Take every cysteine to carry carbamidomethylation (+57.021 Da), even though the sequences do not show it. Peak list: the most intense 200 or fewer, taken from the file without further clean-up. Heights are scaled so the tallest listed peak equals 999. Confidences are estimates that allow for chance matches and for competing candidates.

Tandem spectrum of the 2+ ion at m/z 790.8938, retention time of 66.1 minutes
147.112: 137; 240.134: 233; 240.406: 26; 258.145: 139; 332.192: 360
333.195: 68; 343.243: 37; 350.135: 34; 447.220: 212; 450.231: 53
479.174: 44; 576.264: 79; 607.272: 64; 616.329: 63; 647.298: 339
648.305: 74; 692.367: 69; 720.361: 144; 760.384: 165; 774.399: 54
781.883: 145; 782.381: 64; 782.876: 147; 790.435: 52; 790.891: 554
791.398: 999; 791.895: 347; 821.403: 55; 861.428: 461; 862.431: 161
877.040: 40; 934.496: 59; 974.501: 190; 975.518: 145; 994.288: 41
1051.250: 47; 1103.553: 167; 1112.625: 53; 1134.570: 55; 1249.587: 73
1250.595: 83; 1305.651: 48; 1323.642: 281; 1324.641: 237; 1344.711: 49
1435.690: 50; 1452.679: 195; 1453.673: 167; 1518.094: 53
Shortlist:
- KEGYEITLAEDGQK (high, 99%)
PTMs: none
Theoretical neutral mass: 1579.7730 Da
Intensity explained: 87%
Backbone bonds with an ion: 11 of 13
Taxon: Bdellovibrio bacteriovorus
Residues whose order the peaks leave open: G3-Y4, G12-Q13
What each peak is: y1 147.112 | b2-H2O 240.134 | b2 258.145 | y3 332.192 | y3 iso1 333.195 | internal EGY 350.135 | y4 447.220 | internal EGYE 479.174 | y5 576.264 | b5 607.272 | y6 647.298 | y6 iso1 648.305 | b6 720.361 | y7 760.384 | p-H2O 2+ 781.883 | p-H2O 2+ iso1 782.381 | p 2+ 790.891 | p 2+ iso1 791.398 | p 2+ iso2 791.895 | b7 821.403 | y8 861.428 | y8 iso1 862.431 | b8 934.496 | y9 974.501 | y10 1103.553 | b10 1134.570 | b11 1249.587 | b11 iso1 1250.595 | y12-H2O 1305.651 | y12 1323.642 | y12 iso1 1324.641 | y13 1452.679 | y13 iso1 1453.673

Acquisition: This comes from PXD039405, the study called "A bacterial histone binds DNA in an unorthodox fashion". Sample details: organism: Bdellovibrio bacteriovorus; material: cells; extract: whole cell extract; method: Q Exactive, HCD, 120 min gradient. Digested with trypsin. Fragmentation was carried out by HCD.